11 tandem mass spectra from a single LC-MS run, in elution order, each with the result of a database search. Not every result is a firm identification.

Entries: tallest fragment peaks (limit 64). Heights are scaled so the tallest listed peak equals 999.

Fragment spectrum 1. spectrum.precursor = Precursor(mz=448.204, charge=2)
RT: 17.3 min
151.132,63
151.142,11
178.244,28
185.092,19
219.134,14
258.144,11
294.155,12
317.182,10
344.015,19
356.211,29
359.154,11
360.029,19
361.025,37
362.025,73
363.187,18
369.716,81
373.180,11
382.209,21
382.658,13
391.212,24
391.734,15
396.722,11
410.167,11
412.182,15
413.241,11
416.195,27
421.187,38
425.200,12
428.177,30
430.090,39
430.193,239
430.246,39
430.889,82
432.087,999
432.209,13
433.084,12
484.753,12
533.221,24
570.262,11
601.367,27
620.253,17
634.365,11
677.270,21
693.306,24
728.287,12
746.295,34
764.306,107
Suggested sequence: SPSSSSSGSL - probable
Bonds covered: 6 of 9 | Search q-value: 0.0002 | Species: Homo sapiens
Peak assignments: 185.092 is b2, 219.134 is y2, 258.144 is y3-H2O, 359.154 is b4, 363.187 is y4, 428.177 is b5-H2O, 432.209 is y5-H2O, 533.221 is b6, 620.253 is b7, 677.270 is b8, 693.306 is y8-H2O, 746.295 is b9-H2O, 764.306 is b9

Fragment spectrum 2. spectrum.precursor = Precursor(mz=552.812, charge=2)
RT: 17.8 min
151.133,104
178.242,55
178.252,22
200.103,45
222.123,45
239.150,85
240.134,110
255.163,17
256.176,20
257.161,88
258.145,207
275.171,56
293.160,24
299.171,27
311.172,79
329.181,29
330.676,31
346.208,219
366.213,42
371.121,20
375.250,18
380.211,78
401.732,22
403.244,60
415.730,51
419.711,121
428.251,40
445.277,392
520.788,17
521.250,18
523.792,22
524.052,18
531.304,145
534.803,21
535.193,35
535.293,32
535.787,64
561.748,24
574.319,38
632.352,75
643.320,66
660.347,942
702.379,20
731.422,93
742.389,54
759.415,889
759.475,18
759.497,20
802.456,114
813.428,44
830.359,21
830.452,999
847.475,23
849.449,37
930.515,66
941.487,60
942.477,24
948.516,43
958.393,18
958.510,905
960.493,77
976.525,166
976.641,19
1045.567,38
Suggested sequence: RVFQEVAQK - secure
Bonds covered: 8 of 8 | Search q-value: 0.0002 | Species: Homo sapiens
Peak assignments: 200.103 is internal-AQ, 239.150 is b2-NH3, 256.176 is b2, 257.161 is y2-H2O, 258.145 is y2-NH3, 275.171 is y2, 299.171 is internal-VAQ, 329.181 is y3-NH3, 330.676 is b5(2+), 346.208 is y3, 375.250 is a3, 380.211 is b6(2+), 403.244 is b3, 415.730 is b7(2+), 428.251 is y4-NH3, 445.277 is y4, 531.304 is b4, 574.319 is y5, 632.352 is a5, 643.320 is b5-NH3, 660.347 is b5, 702.379 is y6, 731.422 is a6, 742.389 is b6-NH3, 759.415 is b6, 802.456 is a7, 813.428 is b7-NH3, 830.452 is b7, 849.449 is y7, 930.515 is a8, 941.487 is b8-NH3, 948.516 is y8, 958.510 is b8

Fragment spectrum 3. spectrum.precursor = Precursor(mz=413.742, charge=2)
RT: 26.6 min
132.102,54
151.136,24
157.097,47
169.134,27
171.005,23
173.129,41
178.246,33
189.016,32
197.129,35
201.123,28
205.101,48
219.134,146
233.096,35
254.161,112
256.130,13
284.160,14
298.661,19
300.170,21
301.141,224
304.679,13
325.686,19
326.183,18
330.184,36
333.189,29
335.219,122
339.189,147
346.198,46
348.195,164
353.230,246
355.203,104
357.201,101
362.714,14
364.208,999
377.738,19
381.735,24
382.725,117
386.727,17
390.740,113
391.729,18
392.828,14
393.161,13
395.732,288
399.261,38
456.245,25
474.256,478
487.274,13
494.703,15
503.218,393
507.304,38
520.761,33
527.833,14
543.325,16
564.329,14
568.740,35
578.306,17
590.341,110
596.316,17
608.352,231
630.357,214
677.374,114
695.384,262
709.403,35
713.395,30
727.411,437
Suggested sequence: VPRPGTSL - secure
Bonds covered: 6 of 7 | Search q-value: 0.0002 | Species: Homo sapiens
Peak assignments: 132.102 is y1, 169.134 is a2, 197.129 is b2, 201.123 is y2-H2O, 219.134 is y2, 254.161 is internal-PR, 256.130 is internal-PGT, 304.679 is b6(2+), 335.219 is b3-H2O, 339.189 is b7-H2O(2+), 348.195 is b7(2+), 353.230 is b3, 355.203 is y7-H2O(2+), 364.208 is y7(2+), 456.245 is y5-H2O, 474.256 is y5, 507.304 is b5, 590.341 is b6-H2O, 596.316 is internal-PRPGTS, 608.352 is b6, 630.357 is y6, 677.374 is b7-H2O, 695.384 is b7, 709.403 is y7-H2O, 727.411 is y7

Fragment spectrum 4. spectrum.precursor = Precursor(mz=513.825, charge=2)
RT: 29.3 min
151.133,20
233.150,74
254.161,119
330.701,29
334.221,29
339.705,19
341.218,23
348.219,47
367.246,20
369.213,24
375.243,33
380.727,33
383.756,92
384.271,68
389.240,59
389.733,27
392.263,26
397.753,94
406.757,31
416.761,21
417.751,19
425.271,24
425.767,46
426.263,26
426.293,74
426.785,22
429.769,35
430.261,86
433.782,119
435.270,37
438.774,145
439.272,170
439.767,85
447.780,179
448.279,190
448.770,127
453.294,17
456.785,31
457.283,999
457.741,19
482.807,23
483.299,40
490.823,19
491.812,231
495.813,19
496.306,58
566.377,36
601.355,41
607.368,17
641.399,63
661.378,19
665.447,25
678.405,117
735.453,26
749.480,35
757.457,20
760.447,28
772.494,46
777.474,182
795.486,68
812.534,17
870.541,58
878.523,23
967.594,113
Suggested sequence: unknown

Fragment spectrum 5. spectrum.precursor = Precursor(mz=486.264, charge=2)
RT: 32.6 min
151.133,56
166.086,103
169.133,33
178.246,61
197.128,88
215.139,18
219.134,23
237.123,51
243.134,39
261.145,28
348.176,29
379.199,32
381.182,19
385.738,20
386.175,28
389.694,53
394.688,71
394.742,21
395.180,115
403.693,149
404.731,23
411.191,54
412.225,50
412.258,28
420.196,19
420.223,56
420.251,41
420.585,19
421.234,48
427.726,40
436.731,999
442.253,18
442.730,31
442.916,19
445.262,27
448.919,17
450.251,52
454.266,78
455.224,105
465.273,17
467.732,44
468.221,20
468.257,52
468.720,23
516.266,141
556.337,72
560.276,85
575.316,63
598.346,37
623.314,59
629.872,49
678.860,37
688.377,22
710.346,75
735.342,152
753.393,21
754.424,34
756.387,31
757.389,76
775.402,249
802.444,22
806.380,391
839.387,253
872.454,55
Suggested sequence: VPSKPPM[+15.9949]SL - secure
Bonds covered: 5 of 8 | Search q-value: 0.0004 | Species: Homo sapiens
Peak assignments: 169.133 is a2, 197.128 is b2, 219.134 is y2, 379.199 is y7-H2O(2+), 404.731 is y8-CH4SO(2+), 412.258 is b4, 427.726 is y8-H2O(2+), 436.731 is y8(2+), 454.266 is prec-CH4SO(2+), 560.276 is y5, 688.377 is y6, 753.393 is b7, 757.389 is y7-H2O, 775.402 is y7, 872.454 is y8

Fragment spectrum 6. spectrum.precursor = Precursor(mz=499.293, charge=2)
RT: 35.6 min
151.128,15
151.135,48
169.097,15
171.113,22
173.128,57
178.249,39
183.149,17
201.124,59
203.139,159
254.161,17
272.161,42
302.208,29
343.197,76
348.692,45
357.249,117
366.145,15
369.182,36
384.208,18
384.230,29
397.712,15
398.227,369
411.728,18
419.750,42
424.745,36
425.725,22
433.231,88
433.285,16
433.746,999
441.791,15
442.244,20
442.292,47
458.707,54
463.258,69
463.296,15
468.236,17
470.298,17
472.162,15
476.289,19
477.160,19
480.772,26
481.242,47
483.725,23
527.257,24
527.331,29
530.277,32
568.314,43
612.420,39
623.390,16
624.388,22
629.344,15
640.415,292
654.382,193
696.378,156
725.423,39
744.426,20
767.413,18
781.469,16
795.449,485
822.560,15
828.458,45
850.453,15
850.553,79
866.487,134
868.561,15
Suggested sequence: RPTGGVGAVAL - secure
Bonds covered: 4 of 10 | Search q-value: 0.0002 | Species: Homo sapiens
Peak assignments: 171.113 is internal-AV, 203.139 is y2, 254.161 is b2, 302.208 is y3, 348.692 is b8(2+), 398.227 is b9(2+), 424.745 is b10-H2O(2+), 433.746 is b10(2+), 696.378 is b8, 744.426 is y9, 795.449 is b9, 866.487 is b10

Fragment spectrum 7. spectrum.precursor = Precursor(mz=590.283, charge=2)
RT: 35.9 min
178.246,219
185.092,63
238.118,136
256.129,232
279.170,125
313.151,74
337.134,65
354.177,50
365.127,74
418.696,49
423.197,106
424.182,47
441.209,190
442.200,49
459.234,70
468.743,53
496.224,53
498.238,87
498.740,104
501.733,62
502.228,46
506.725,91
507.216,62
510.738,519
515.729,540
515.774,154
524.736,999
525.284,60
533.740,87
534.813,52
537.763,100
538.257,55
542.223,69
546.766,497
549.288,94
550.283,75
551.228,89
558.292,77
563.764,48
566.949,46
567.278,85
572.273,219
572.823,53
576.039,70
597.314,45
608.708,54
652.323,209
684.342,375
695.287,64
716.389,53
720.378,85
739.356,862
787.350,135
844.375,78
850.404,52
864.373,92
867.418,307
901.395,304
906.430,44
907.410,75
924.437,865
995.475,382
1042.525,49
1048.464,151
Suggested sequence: SPAGQSRCGGFL - secure
Bonds covered: 11 of 11 | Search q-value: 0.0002 | Species: Homo sapiens
Peak assignments: 185.092 is b2, 238.118 is b3-H2O, 256.129 is b3, 279.170 is y2, 313.151 is b4, 354.177 is internal-PAGQ, 365.127 is internal-CGGF, 423.197 is b5-H2O, 424.182 is b5-NH3, 441.209 is b5, 442.200 is b10-H2O(2+), 496.224 is y5, 498.238 is y10(2+), 498.740 is y10(2+) isotope, 515.729 is b11-H2O(2+), 524.736 is b11(2+), 537.763 is y11-H2O(2+), 538.257 is y11-NH3(2+), 546.766 is y11(2+), 597.314 is internal-PAGQSR, 652.323 is y6, 684.342 is b7, 739.356 is y7, 787.350 is b8, 844.375 is b9, 867.418 is y8, 901.395 is b10, 906.430 is y9-H2O, 907.410 is y9-NH3, 924.437 is y9, 995.475 is y10, 1048.464 is b11

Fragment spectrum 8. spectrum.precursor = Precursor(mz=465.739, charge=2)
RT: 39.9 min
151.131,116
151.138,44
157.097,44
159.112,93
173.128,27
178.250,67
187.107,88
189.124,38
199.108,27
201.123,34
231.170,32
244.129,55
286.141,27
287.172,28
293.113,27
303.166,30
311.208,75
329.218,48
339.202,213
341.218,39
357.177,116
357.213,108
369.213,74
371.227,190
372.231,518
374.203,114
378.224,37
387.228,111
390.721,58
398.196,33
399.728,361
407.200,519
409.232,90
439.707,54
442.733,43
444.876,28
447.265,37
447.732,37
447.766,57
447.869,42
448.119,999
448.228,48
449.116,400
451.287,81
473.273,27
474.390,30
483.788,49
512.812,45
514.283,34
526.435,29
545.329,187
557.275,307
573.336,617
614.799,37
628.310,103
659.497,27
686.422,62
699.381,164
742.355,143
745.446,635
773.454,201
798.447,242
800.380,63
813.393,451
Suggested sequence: NPM[+15.9949]VVANAV - secure
Bonds covered: 5 of 8 | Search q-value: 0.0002
Peak assignments: 189.124 is y2, 286.141 is y3-NH3, 303.166 is y3, 357.177 is y4-NH3, 374.203 is y4, 473.273 is y5, 557.275 is b5, 628.310 is b6, 742.355 is b7, 813.393 is b8

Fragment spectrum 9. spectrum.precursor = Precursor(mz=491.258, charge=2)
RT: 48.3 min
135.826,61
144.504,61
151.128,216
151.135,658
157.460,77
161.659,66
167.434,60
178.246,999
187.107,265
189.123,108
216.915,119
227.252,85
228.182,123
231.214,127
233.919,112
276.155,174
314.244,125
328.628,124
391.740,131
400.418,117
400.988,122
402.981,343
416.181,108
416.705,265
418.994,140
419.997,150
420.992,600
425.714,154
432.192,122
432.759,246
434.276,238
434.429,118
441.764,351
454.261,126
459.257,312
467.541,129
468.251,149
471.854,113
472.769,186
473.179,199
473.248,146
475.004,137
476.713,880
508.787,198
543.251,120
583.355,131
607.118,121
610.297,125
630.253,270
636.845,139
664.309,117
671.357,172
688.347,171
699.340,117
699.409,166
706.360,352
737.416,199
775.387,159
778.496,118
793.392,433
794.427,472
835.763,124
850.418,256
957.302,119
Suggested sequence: M[+15.9949]PKFSVSGL - secure
Bonds covered: 4 of 8 | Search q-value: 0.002 | Species: Homo sapiens
Peak assignments: 189.123 is y2, 276.155 is y3, 416.705 is b8-H2O(2+), 425.714 is b8(2+), 459.257 is prec-CH4SO(2+), 688.347 is b6-H2O, 706.360 is b6, 737.416 is y7, 775.387 is b7-H2O, 793.392 is b7, 850.418 is b8

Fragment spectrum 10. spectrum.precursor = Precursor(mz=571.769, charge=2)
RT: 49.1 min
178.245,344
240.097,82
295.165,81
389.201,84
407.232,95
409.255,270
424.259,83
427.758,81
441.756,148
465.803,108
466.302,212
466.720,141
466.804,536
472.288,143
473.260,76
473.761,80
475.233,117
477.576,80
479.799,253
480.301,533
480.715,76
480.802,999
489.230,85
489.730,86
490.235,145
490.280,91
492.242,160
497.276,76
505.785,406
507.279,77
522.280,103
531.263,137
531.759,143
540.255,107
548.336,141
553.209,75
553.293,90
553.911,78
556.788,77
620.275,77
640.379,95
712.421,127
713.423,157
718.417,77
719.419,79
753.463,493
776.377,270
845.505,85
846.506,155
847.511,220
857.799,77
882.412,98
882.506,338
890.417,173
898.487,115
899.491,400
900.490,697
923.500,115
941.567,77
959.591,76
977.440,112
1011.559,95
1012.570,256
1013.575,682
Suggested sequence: YPDRIMNSF - probable
Bonds covered: 5 of 8 | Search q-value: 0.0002 | Species: Homo sapiens
Peak assignments: 480.715 is b8-NH3(2+), 489.230 is b8(2+), 489.730 is b8(2+) isotope, 490.235 is y8(2+), 776.377 is b6, 882.412 is y7, 890.417 is b7, 977.440 is b8

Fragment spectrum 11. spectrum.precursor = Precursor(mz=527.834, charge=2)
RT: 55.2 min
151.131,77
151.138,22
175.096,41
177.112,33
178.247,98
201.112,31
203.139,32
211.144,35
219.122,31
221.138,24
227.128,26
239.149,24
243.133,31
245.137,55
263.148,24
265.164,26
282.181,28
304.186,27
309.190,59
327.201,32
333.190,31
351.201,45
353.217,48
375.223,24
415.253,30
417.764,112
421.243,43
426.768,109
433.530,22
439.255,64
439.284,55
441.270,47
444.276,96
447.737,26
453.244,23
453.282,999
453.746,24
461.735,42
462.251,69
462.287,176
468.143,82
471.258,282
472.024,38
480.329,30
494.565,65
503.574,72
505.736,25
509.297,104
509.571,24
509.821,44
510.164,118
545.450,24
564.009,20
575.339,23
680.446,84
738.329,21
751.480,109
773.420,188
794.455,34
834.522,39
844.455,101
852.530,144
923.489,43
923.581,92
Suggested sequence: RPLLTVATAL - secure
Bonds covered: 5 of 9 | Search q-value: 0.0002 | Species: Homo sapiens
Peak assignments: 203.139 is y2, 211.144 is internal-PL, 304.186 is y3, 375.223 is y4, 417.764 is b8-H2O(2+), 426.768 is b8(2+), 453.282 is b9-H2O(2+), 462.287 is b9(2+), 480.329 is b4, 575.339 is y6, 680.446 is b6, 751.480 is b7, 834.522 is b8-H2O, 852.530 is b8

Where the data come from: Material from Homo sapiens was analysed. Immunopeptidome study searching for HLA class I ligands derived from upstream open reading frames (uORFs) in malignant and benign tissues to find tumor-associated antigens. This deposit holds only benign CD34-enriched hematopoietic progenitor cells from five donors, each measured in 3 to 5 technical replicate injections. Sample details: material: CD34-enriched hematopoietic progenitor cells from mobilized blood; clinical group: benign (no hematological malignancy); extract: HLA class I peptides (W6/32 immunoaffinity); method: nano-LC-MS/MS, Orbitrap Fusion Lumos, CID, positive. There was no protease digestion in this experiment. The spectra were recorded with CID fragmentation.